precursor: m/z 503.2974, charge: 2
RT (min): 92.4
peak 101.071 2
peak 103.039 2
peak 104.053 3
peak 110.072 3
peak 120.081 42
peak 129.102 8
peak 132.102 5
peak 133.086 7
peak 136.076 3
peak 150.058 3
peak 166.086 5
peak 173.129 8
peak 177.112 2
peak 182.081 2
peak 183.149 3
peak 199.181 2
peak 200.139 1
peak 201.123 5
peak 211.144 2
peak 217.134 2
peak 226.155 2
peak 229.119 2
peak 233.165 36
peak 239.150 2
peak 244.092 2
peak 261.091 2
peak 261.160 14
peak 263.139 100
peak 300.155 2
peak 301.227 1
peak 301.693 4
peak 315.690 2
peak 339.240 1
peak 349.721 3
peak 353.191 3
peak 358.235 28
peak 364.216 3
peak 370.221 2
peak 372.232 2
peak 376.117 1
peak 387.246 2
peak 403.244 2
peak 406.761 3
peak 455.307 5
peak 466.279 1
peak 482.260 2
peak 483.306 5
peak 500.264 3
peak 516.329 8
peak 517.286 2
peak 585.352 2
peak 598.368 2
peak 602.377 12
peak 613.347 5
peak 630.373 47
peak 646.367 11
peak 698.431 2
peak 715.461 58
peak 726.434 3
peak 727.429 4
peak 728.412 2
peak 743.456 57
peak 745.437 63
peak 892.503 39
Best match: IFVRNLPF
Conf.: firm, 99%
Other candidates: none found
PTMs: none | Calculated mass: 1004.5807 Da | Intensity explained: 78% | Bonds covered: 7 of 7 | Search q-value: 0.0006
Identified fragments: y2 (263.139), y6 (745.437), a6 (715.461), b6 (743.456), b5 (630.373), imm. F (120.081), y7 (892.503), a2 (233.165), b2 (261.160), a5 (602.377), y5 (646.367), b4 (516.329), y1 (166.086), internal VRNL (483.306), b5-NH3 (613.347), internal LP-CO (183.149), b6-NH3 (726.434), b5^2 (315.690), internal VRN (370.221), y6-NH3 (728.412), internal FVRN (517.286), b6^2 (372.232), internal LP (211.144), internal FVR (403.244)

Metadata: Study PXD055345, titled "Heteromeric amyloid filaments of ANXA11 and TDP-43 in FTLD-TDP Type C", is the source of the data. The sample was prepared from Homo sapiens. Sample details: material: prefrontal cortex, sarkosyl-insoluble filament extract; clinical group: FTLD-TDP type C; extract: sarkosyl-insoluble, chymotrypsin digest; fraction: 3. For digestion, chymotrypsin was used. Acquisition details: instrument Q Exactive Plus, fragmentation HCD.